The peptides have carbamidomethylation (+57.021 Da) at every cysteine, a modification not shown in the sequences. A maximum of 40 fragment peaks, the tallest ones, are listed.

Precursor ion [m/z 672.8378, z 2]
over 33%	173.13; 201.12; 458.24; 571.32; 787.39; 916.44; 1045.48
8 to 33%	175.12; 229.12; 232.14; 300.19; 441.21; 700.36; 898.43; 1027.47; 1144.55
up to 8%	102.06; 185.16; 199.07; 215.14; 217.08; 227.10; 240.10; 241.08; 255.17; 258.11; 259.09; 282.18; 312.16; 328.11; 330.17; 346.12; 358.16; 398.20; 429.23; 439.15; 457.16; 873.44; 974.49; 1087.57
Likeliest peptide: SLVEESQ(deam)LPEGR - 99%
Precursor mass error: +3.1 ppm; Backbone bonds with an ion: 9 of 11; Precursor neutral mass: 1343.661 Da
Identified fragments: 102.06: imm(E); 173.13: a2; 175.12: y1; 199.07: int. ES-18; 201.12: b2; 217.08: int. ES; 227.10: int. PE; 229.12: int. VE; 232.14: y2; 241.08: int. EE-18; 259.09: int. EE; 282.18: b3-18; 300.19: b3; 312.16: int. SQ(deam)L-18; 328.11: int. EES-18; 330.17: int. SQ(deam)L; 346.12: int. EES; 358.16: int. VEE; 429.23: b4; 441.21: y4-17; 458.24: y4; 571.32: y5; 700.36: y6; 787.39: y7; 898.43: y8-18; 916.44: y8; 1027.47: y9-18; 1045.48: y9; 1144.55: y10

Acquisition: The sample was sourced from Homo sapiens. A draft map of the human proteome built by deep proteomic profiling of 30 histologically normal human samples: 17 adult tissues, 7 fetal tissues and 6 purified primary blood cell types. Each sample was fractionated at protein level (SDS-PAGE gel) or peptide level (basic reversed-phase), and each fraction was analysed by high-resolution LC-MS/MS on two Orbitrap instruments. The sample was digested using trypsin. Peptide fragmentation: HCD.